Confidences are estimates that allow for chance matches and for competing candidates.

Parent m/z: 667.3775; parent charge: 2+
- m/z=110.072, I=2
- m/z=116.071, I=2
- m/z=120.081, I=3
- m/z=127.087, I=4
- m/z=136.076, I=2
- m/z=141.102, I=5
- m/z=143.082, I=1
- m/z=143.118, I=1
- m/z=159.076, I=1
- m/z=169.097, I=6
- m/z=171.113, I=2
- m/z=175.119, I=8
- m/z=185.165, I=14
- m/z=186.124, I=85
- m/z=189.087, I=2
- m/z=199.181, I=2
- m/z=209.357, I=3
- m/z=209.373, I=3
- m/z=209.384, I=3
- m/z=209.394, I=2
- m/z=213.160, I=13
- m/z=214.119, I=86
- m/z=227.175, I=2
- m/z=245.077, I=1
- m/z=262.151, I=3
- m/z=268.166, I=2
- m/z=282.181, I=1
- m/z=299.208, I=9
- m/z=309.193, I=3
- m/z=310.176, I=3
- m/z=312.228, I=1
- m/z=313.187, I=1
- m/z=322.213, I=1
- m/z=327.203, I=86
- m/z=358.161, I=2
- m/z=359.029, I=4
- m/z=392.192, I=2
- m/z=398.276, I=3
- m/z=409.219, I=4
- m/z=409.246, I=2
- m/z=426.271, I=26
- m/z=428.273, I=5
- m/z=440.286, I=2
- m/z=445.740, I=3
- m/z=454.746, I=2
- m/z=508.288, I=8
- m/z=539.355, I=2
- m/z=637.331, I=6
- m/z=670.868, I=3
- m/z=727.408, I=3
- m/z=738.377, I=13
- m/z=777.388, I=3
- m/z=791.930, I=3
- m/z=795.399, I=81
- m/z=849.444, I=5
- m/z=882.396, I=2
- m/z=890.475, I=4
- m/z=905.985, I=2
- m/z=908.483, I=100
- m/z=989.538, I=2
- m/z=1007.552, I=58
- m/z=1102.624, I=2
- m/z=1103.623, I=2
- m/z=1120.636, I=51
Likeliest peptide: NVLVIGTEVFSR (0.99)
Precursor error: +0.2 ppm; Intensity explained: 90%; Backbone bonds with an ion: 10 of 11; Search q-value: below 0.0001; Protein's organism: Cupriavidus necator; Neutral mass: 1332.740 Da; Order taken from the database: N1-V2
Fragment assignments:
  120.081 imm F
  143.118 int(IG-CO)
  159.076 int(GT)
  171.113 int(IG)
  175.119 y(1)
  185.165 int(VL-CO)
  186.124 a(2)
  213.160 int(VL)
  214.119 b(2)
  262.151 y(2)
  299.208 a(3)
  309.193 b(3)-H2O
  310.176 b(3)-NH3
  312.228 int(VLV)
  327.203 b(3)
  392.192 y(3)-NH3
  398.276 a(4)
  409.219 y(3)
  409.246 b(4)-NH3
  426.271 b(4)
  445.740 y(8)-H2O++
  454.746 y(8)++
  508.288 y(4)
  539.355 b(5)
  637.331 y(5)
  738.377 y(6)
  777.388 y(7)-H2O
  795.399 y(7)
  890.475 y(8)-H2O
  908.483 y(8)
  989.538 y(9)-H2O
  1007.552 y(9)
  1102.624 y(10)-H2O
  1103.623 y(10)-H2O isotope
  1120.636 y(10)

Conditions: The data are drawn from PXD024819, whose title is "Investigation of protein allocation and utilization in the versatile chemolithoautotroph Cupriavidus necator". organism=Cupriavidus necator H16. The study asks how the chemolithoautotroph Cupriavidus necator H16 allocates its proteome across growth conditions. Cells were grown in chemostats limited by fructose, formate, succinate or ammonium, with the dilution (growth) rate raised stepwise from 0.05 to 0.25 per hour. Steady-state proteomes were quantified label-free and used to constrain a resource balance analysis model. Bead-beating lysis in urea/TEAB, DTT reduction, chloroacetamide alkylation, Lys-C and trypsin digestion, SPE cleanup; nanoLC C18 (50 cm) 90 min gradient on Q Exactive HF, data-dependent top-8 acquisition, label-free. The sample: strain: H16 (DSM 428); genome: GCA_000009285.2; material: whole cells; setting: chemostat steady state; medium: minimal medium, ammonium limitation (fructose carbon source); dilution rate: 0.20 per hour. The protein sample was treated with trypsin for digestion. The peptide ions were fragmented by HCD; the mass spectrometer was Q Exactive HF.